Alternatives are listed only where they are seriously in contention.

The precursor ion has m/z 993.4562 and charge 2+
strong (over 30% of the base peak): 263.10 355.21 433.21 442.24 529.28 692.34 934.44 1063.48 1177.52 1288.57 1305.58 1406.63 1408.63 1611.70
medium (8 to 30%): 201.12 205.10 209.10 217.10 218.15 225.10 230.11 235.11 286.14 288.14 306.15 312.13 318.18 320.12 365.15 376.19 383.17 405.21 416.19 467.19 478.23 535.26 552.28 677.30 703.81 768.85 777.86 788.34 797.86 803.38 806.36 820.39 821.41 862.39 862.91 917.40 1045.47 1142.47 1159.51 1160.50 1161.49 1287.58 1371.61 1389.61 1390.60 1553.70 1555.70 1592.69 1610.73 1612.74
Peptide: FDIGFTQNENQYSSHAK [0.99]
PTMs: none; Chemical formula: C87H124N24O30; Backbone bonds with an ion: 14 of 16; From protein: Apolipophorin isoform X1 (LOC113521068, A0A6J1X726); Residues: 1380-1396; Protein's organism: Galleria mellonella; Measured neutral mass: 1984.898 Da; Residues whose order the peaks leave open: F1-D2, A16-K17
What each peak is: 218.15 y2, 355.21 y3, 442.24 y4, 529.28 y5, 692.34 y6, 820.39 y7, 934.44 y8, 1063.48 y9, 1177.52 y10, 1305.58 y11, 1406.63 y12, 703.81 y12 2+, 1553.70 y13, 1610.73 y14, 263.10 b2, 376.19 b3, 433.21 b4, 201.12 y2-NH3, 803.38 y7-NH3, 1045.47 y9-H2O, 1159.51 y10-H2O, 1160.50 y10-NH3, 1287.58 y11-H2O, 1288.57 y11-NH3, 1389.61 y12-NH3, 768.85 y13-NH3 2+, 235.11 a2, 405.21 a4, 205.10 int(GF), 209.10 int(HA), 225.10 int(SH), 230.11 int(TQ), 286.14 int(DIG), 288.14 int(GFT-H2O), 306.15 int(GFT), 312.13 int(SSH), 318.18 int(IGF), 383.17 int(SSHA)

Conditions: Source organism: Galleria mellonella. Experimental condition: material: saliva; time: larva; medium: beeswax. Protein digestion was performed with trypsin. Mass spectrometer used: Q Exactive HF.